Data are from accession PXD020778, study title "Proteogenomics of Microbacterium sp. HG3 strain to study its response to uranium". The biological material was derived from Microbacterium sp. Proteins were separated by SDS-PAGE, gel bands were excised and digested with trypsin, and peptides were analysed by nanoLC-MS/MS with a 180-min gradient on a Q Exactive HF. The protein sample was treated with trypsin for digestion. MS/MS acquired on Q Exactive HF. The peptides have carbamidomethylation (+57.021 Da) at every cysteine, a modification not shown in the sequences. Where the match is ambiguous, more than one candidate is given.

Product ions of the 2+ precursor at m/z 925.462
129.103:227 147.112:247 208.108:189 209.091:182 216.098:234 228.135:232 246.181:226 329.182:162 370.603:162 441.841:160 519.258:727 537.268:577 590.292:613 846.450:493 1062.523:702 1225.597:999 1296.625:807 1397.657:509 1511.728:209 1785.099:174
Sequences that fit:
1. QPLNTAYTDGGLNCVVK: 99%
Monoisotopic mass: 1848.9040 Da
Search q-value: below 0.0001
Neutral mass: 1848.909 Da
Order not shown by the fragments: Q1-L3, T8-D9, G10-V15
Peak labels: 147.112 -> y1+, 246.181 -> y2+, 846.450 -> y8+, 1062.523 -> y10+, 1225.597 -> y11+, 1296.625 -> y12+, 1397.657 -> y13+, 1511.728 -> y14+, 129.103 -> y1-H2O+, 208.108 -> b2-H2O+, 209.091 -> b2-NH3+, 537.268 -> b5-NH3+, 216.098 -> internal-NT, 228.135 -> internal-LN, 329.182 -> internal-LNT